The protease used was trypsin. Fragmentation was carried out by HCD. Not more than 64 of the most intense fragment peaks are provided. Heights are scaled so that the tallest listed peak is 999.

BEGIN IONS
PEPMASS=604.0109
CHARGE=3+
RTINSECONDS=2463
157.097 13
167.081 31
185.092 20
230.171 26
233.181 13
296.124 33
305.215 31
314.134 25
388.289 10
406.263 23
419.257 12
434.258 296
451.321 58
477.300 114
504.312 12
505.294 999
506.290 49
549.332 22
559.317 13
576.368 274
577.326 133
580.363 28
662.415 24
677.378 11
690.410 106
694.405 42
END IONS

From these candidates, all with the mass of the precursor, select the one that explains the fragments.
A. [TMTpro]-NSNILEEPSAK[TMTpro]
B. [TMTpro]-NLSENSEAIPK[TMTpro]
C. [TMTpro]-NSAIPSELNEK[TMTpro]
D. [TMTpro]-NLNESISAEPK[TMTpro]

Which one? C, [TMTpro]-NSAIPSELNEK[TMTpro].

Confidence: near certain
Fragment annotation: [(451.32, "y1"), (580.36, "y2"), (694.41, "y3"), (419.26, "b1"), (506.29, "b2"), (577.33, "b3"), (690.41, "b4"), (677.38, "y3-NH3"), (559.32, "b3-H2O"), (549.33, "a3"), (662.42, "a4"), (305.22, "intact tag")]